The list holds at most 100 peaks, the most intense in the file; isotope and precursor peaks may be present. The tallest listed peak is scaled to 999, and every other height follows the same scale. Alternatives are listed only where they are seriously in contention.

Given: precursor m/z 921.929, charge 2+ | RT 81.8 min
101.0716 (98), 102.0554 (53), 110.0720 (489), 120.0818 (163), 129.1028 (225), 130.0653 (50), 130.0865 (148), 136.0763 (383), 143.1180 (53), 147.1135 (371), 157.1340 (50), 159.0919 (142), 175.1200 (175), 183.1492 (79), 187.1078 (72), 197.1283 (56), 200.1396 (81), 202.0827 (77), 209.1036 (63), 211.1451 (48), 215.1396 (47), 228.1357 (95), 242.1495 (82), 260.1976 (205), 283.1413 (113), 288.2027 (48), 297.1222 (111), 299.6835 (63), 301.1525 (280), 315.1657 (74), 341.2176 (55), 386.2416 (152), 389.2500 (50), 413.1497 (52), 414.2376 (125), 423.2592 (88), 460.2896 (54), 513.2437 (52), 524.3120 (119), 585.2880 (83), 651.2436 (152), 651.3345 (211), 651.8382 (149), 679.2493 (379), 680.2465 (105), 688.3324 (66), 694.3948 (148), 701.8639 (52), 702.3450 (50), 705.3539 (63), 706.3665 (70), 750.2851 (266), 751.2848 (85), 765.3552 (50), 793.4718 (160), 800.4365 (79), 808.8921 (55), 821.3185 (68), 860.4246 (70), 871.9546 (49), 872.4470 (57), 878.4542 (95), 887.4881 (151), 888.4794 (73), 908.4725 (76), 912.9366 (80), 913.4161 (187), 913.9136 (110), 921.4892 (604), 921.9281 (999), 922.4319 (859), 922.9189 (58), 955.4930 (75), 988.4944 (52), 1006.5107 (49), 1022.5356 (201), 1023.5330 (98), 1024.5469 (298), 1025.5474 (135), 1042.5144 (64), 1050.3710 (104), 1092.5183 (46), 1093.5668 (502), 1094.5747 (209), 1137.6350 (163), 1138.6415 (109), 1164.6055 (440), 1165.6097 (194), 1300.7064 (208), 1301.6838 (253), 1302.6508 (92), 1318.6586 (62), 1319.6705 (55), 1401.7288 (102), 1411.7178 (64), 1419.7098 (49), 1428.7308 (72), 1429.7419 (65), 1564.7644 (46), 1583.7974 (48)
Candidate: (-17.03)-QDWEHAANDVSFATIR, 0.99
Modified residues: cyclisation to pyroglutamate on the N-terminus
Theoretical neutral mass: 1841.8333 Da
Intensity explained: 51%
Bonds covered: 13 of 15
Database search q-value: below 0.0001
Organism: Homo sapiens
Measured neutral mass: 1841.843 Da
Stretches of unproven order: Q1-D2, S11-F12
Labelled peaks:
101.07  imm Q
102.06  imm E
110.07  imm H
120.08  imm F
159.09  imm W
175.12  y1
288.20  y2
389.25  y3
413.15  b3
460.29  y4
651.33  y12++
651.84  y12++ isotope
679.25  b5
680.25  b5 isotope
694.39  y6
750.29  b6
751.28  b6 isotope
793.47  y7
808.89  y14++
821.32  b7
908.47  y8
912.94  precursor-H2O++
913.42  precursor-NH3++
913.91  precursor-NH3++ isotope
921.93  precursor++
922.43  precursor++ isotope
1022.54  y9
1023.53  y9 isotope
1050.37  b9
1093.57  y10
1094.57  y10 isotope
1164.61  y11
1165.61  y11 isotope
1301.68  y12
Further peaks fit a co-eluting peptide: VSNLQYLHSYLTYIK (2+, m/z 921.50): y1 147.11, b2 187.11, y2 260.20, b3 301.15, b4 414.24, y3 423.26, y4 524.31, b6 705.35, y7 887.49, y8 1024.55, y9 1137.64, y10 1300.71

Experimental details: In terms of species, the sample is from Homo sapiens. Enzyme: trypsin. Acquisition: HCD on Q Exactive HF.